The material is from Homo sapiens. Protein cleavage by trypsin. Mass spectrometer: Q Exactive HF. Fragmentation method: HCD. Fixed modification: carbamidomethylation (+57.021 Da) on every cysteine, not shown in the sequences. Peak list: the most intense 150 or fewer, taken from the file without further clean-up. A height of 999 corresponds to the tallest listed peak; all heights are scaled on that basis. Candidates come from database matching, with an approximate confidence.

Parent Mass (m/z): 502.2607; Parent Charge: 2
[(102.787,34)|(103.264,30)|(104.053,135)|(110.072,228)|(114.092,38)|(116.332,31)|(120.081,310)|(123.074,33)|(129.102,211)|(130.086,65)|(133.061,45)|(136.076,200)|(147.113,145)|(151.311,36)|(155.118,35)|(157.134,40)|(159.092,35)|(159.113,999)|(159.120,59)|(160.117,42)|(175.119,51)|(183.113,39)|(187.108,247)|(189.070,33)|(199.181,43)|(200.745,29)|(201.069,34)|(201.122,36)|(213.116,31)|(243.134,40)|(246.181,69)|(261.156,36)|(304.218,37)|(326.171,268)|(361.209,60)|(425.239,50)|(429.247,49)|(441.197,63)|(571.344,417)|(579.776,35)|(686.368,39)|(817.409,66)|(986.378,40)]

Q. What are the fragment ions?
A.
147.113 y1 +K
246.181 y2 +V
361.209 y3 +D
571.344 y5 +PI
686.368 y6 +D
817.409 y7 +M
187.108 b2 +SV
129.102 y1-H2O
130.086 y1-NH3
159.113 a2
326.171 int. DPI
425.239 int. PIDV
441.197 int. DPID
104.053 Imm-M
160.117 a2 isotope

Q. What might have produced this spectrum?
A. SVMDPIDVK (prob. 99%)

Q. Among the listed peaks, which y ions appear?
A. y1, y2, y3, y5, y6 and y7.